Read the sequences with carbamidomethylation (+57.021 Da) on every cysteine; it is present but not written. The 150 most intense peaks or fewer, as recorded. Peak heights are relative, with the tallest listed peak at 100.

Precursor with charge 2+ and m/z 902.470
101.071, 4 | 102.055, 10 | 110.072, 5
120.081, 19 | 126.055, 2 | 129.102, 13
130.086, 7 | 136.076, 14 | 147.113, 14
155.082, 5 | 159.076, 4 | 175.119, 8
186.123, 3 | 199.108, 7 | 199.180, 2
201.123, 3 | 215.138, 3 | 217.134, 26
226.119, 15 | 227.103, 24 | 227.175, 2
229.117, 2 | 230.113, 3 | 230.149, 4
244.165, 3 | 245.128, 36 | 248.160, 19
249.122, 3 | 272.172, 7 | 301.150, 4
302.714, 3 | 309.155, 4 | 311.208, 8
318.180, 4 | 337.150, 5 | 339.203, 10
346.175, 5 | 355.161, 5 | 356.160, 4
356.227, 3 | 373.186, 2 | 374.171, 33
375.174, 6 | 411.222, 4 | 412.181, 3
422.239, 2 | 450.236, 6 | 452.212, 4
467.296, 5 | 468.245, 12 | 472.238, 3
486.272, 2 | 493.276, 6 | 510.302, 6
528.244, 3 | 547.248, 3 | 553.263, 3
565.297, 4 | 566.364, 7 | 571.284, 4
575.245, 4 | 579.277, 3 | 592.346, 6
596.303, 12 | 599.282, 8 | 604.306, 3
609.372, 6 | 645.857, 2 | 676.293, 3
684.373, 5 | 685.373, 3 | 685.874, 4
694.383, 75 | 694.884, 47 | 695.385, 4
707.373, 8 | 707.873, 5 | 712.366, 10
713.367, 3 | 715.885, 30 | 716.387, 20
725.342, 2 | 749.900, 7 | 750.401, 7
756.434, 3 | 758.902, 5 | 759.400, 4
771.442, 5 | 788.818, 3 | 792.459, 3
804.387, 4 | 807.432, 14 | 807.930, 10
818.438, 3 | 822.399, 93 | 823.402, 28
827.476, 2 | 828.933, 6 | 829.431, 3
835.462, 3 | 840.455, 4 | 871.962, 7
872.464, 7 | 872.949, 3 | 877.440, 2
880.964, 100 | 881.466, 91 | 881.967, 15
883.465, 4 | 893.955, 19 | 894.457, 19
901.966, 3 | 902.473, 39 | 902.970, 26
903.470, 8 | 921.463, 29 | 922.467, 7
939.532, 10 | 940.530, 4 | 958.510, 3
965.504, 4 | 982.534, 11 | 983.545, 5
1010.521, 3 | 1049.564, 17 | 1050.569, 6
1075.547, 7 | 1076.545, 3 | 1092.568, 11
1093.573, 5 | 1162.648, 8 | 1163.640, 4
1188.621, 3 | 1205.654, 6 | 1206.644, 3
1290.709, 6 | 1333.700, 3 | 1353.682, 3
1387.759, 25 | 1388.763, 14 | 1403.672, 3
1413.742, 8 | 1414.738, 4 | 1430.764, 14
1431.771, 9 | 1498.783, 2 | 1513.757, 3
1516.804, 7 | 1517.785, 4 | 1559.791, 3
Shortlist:
  FPEPGAIK[Carbamyl]VPEQGYTK (good)
  [Carbamyl]-FPEPGAIKVPEQGYTK (speculative)
The fragments leave the site open.
Formula: C83H126N20O25
Theoretical neutral mass: 1802.9203 Da
Explained intensity: 51%
Backbone bonds with an ion: 15 of 15
Protein: Small proline-rich protein 3 (SPRR3, Q9UBC9)
Position in protein: 125-140
Taxon: Homo sapiens
Residues the ladder does not order: none
Assigned peaks, taking the likeliest candidate: 101.071 Imm-Q; 102.055 Imm-E; 120.081 Imm-F; 129.102 y(1)-H2O; 130.086 y(1)-NH3; 136.076 Imm-Y; 147.113 y(1); 155.082 internal-PG; 199.108 internal-PE-CO; 217.134 a(2); 226.119 internal-PGA; 227.103 internal-PE; 230.149 y(2)-H2O; 245.128 b(2); 248.160 y(2); 337.150 internal-PEQ-H2O; 339.203 internal-PGAI; 346.175 a(3); 355.161 internal-PEQ; 356.227 internal-AIK[Carbamyl]; 374.171 b(3); 375.174 b(3) M+1; 411.222 y(3); 412.181 internal-PEQG; 450.236 y(4)-H2O; 452.212 internal-PEPGA; 468.245 y(4); 510.302 internal-PGAIK[Carbamyl]; 528.244 b(5); 565.297 internal-PEPGAI; 571.284 a(6); 575.245 internal-PEQGY; 579.277 y(5)-NH3; 596.303 y(5); 599.282 b(6); 609.372 internal-PGAIK[Carbamyl]V; 676.293 internal-PEQGYT; 684.373 a(7); 685.373 a(7) M+1; 707.373 y(13)-NH3++; 707.873 y(13)-NH3++ M+1; 712.366 b(7); 713.367 b(7) M+1; 715.885 y(13)++; 716.387 y(13)++ M+1; 725.342 y(6); 804.387 y(7)-H2O; 822.399 y(7); 823.402 y(7) M+1; 828.933 y(15)++; 829.431 y(15)++ M+1; 883.465 b(8); 893.955 prec-NH3++; 894.457 prec-NH3++ M+1; 921.463 y(8); 922.467 y(8) M+1; 965.504 b(9)-NH3; 982.534 b(9); 983.545 b(9) M+1; 1075.547 y(9)-NH3; 1076.545 y(9)-NH3 M+1; 1092.568 y(9); 1093.573 y(9) M+1; 1188.621 y(10)-NH3; 1205.654 y(10); 1333.700 y(12); 1413.742 y(13)-NH3; 1414.738 y(13)-NH3 M+1; 1430.764 y(13); 1431.771 y(13) M+1; 1559.791 y(14)

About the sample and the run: The sample is from Homo sapiens. Saliva proteomes were collected with cotton swabs from healthy donors at waking and after breakfast and tooth brushing. Single-run and basic reversed-phase fractionated measurements quantify human and bacterial proteins. The design supports comparing the waking state with the post-prandial state. The proteins were cleaved with trypsin. Fragmentation: HCD.